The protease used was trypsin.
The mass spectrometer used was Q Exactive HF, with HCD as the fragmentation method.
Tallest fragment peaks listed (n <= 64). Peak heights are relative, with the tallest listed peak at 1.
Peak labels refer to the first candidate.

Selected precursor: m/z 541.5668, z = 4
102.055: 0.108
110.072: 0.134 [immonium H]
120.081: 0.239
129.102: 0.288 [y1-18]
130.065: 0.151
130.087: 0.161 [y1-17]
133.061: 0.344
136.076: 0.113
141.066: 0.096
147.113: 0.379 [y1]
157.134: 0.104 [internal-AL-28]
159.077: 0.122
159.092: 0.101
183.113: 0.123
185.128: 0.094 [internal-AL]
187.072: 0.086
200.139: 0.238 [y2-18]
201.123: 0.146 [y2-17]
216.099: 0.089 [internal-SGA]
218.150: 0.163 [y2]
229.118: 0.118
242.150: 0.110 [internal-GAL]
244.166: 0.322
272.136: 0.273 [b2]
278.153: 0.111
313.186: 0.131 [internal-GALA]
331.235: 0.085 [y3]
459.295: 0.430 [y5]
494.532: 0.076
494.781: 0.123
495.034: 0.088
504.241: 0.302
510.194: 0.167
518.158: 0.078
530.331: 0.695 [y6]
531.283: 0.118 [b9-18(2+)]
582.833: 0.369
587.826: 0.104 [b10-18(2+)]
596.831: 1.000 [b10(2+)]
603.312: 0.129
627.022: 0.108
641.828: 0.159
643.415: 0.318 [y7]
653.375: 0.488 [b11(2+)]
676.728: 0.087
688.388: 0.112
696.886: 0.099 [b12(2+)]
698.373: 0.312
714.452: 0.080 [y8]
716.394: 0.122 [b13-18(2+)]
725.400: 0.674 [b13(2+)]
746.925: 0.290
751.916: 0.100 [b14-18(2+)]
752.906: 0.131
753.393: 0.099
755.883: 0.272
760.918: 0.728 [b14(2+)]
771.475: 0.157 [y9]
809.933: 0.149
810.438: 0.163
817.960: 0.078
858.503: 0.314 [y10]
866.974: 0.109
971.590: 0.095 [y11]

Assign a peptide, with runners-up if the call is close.
RDHRQVLSSLLSGALAGALAK (near certain, 99%)